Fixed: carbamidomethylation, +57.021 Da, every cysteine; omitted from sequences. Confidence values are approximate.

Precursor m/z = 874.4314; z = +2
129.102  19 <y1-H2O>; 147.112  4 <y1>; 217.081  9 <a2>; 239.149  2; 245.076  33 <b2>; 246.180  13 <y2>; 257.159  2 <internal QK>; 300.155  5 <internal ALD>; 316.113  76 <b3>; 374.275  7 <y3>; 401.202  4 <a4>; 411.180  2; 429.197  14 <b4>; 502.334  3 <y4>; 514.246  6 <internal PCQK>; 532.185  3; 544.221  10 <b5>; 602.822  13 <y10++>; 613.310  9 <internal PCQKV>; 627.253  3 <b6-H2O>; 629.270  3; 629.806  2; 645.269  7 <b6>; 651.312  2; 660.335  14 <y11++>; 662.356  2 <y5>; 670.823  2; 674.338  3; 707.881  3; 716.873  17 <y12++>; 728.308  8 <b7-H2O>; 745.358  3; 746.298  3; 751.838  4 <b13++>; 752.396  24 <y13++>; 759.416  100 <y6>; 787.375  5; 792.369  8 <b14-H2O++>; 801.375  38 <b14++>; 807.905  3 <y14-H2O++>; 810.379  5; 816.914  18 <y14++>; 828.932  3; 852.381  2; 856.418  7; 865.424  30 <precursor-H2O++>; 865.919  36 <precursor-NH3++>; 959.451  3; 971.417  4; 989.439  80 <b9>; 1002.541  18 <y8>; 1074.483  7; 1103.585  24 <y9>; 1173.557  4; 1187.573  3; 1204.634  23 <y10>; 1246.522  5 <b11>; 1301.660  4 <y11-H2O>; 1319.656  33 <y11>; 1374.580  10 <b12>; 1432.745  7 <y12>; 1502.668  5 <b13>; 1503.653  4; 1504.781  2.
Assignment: DEALDTTKDPCQKVK
Confidence in the match: 0.99
Modified residues: only the fixed ones | Molecular formula: C72H122N20O28S | Cleavages seen: 13 of 14 | Source protein: Testican-2 (SPOCK2, Q92563) | Protein positions: 80-94

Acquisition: The sample was sourced from Homo sapiens. Spectra were acquired by HCD fragmentation.